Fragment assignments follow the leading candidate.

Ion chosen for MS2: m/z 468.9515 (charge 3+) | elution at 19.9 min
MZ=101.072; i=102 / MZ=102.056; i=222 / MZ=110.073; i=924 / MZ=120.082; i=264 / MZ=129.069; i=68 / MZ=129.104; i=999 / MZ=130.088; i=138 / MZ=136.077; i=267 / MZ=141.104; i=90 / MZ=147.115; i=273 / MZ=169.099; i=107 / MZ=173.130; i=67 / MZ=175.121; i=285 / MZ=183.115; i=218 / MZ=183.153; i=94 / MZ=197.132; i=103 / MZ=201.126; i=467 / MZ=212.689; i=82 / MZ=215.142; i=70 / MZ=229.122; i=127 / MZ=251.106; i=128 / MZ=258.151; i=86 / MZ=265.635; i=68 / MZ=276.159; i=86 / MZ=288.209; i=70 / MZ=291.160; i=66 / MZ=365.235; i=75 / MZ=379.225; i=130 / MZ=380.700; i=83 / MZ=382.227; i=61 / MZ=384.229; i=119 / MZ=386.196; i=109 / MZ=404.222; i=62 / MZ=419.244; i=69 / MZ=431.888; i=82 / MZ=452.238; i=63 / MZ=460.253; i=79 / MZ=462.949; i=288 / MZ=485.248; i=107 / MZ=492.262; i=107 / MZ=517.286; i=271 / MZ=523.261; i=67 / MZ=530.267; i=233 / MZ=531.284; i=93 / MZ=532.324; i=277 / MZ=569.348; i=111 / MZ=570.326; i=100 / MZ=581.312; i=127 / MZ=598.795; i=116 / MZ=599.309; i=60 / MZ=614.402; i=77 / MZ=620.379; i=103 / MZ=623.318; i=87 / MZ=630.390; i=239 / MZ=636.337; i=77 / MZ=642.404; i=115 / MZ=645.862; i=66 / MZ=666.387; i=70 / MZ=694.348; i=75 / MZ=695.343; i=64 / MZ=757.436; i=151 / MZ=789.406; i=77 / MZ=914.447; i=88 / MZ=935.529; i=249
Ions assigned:
147.115	y1 +K
276.159	y2 +E
404.222	y3 +Q
630.390	y5 +IL
384.229	y6++ +H
532.324	y9++ +KPA
229.122	b2 +EV
129.104	y1-H2O
130.088	y1-NH3
258.151	y2-H2O
379.225	b7-H2O++
102.056	a1
201.126	a2
462.949	parent-H2O+++
419.244	internal-PAHI
101.072	Q immonium
110.073	H immonium
Suggested sequence: EVIKPAHILQEK (confident)
Modifications: none; Error: +13.5 ppm; Explained intensity: 47%; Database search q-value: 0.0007; Residues the ladder does not order: E1-V2, K4-A6

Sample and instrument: Organism(s): Homo sapiens. Experimental condition: strain: HK-2; material: cells. Proteolytic enzyme: trypsin. The instrument in this experiment was Q Exactive; ions were fragmented by HCD.